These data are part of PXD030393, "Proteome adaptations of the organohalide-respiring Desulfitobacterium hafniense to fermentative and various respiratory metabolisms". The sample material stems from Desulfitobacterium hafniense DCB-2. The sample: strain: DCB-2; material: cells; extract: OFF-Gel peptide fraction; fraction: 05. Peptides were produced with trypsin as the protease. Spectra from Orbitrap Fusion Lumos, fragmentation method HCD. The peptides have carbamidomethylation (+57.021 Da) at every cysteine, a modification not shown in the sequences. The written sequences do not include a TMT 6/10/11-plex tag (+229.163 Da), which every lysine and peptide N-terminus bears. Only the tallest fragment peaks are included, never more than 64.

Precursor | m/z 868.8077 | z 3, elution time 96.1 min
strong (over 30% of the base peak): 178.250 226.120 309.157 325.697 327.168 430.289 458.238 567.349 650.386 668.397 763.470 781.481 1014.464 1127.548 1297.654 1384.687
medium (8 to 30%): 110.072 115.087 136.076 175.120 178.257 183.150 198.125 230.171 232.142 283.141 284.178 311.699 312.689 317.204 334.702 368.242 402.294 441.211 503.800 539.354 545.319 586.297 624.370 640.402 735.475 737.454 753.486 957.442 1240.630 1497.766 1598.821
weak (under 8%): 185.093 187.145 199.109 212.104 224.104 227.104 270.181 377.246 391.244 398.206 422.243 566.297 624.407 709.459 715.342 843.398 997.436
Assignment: SLHTIPQTLSGLIGNQEQPEGR
Estimated probability: 99%
Precursor error: +5.5 ppm
Share of listed intensity explained: 82%
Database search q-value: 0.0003
Protein match: Uncharacterized protein (Dhaf_2184, B8FSK7)
Protein positions: 128-149
Species: Desulfitobacterium hafniense
Assignments:
ion	m/z
y1+ +R	175.120
y2+ +G	232.142
y4+ +PE	458.238
y5+ +Q	586.297
y6+ +E	715.342
y7+ +Q	843.398
y8+ +N	957.442
y9+ +G	1014.464
y10+ +I	1127.548
y11+ +L	1240.630
y12+ +G	1297.654
y13+ +S	1384.687
y14+ +L	1497.766
y15+ +T	1598.821
b1+ +S	317.204
b2+ +L	430.289
b3+ +H	567.349
b3++	284.178
b4+ +T	668.397
b4++	334.702
b5+ +I	781.481
b5++	391.244
b7++ +PQ	503.800
y4-NH3+	441.211
y9-NH3+	997.436
b4-H2O+	650.386
b4-H2O++	325.697
b5-H2O+	763.470
b8-H2O++	545.319
a2+	402.294
a3+	539.354
a4+	640.402
a5+	753.486
internal PQ-CO	198.125
internal PE-CO	199.109
internal PQ	226.120
internal PE	227.104
internal PQT-H2O	309.157
internal PQT	327.168
imm H	110.072
intact tag	230.171